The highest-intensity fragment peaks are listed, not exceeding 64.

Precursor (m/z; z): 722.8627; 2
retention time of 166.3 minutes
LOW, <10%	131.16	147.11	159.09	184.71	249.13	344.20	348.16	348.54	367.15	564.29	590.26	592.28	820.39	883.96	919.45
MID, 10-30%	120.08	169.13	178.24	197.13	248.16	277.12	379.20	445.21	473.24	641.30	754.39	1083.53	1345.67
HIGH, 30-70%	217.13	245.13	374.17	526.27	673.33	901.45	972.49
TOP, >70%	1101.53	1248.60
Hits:
  VPFEAFLDFMTK (prob. 0.99)
PTMs: none; Formula: C70H101N13O18S; Mass error: +0.0 ppm; Intensity explained: 89%; Protein: Alpha-actinin, sarcomeric (atn-1, Q23158); Residues: 838-849; Precursor neutral mass: 1443.711 Da; Order taken from the database: none
Annotation: y1 at 147.11 | y2 at 248.16 | y3 at 379.20 | y4 at 526.27 | y5 at 641.30 | y6 at 754.39 | y7 at 901.45 | y8 at 972.49 | y9 at 1101.53 | y10 at 1248.60 | y11++ at 673.33 | b2 at 197.13 | b3 at 344.20 | b4 at 473.24 | b8 at 919.45 | y9-H2O at 1083.53 | a2 at 169.13 | internal PF-CO at 217.13 | internal PF at 245.13 | internal FE-CO at 249.13 | internal FE at 277.12 | internal FEA at 348.16 | internal PFE at 374.17 | internal PFEA at 445.21 | internal PFEAF at 592.28 | imm(F) at 120.08

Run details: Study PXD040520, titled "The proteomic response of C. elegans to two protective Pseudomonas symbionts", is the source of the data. Biological source: Caenorhabditis elegans. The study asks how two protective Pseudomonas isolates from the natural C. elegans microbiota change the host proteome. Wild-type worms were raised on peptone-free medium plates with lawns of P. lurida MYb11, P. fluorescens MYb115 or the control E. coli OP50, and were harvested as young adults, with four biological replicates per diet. Sample details: material: whole body; genotype: wild type; treatment: Pseudomonas lurida MYb11; time: 12 h post L4 (young adult); medium: peptone-free medium plates. Protease for the digest: trypsin. The mass spectrometer used was Orbitrap Fusion Lumos, with HCD as the fragmentation method.